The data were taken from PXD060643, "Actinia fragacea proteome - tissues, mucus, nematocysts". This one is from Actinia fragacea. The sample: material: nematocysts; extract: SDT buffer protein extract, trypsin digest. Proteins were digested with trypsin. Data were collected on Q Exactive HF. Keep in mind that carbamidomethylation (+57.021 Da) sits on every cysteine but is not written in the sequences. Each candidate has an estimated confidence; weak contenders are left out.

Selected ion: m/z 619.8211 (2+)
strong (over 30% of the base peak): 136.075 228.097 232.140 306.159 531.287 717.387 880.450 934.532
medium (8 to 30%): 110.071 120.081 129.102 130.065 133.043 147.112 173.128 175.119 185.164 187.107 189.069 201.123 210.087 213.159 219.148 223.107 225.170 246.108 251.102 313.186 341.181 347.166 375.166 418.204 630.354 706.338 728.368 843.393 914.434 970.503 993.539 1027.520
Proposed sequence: ASSLYSVIADGR (99%)
Modifications: none
Molecular formula: C53H87N15O19
From protein: LOW QUALITY PROTEIN: uncharacterized protein LOC116287121 (LOC116287121, A0A6P8HAU8)
Location: 202-213
Precursor neutral mass: 1237.628 Da
Ion assignments: 136.08: Y immonium; 173.13: int. SL-CO; 175.12: y1; 185.16: int. VI-CO; 187.11: int. SV; 201.12: int. SL; 213.16: int. VI; 223.11: int. YS-CO; 228.10: b3-H2O; 232.14: y2; 246.11: b3; 251.10: int. YS; 341.18: b4-H2O; 347.17: y3; 418.20: y4; 531.29: y5; 630.35: y6; 717.39: y7; 880.45: y8; 993.54: y9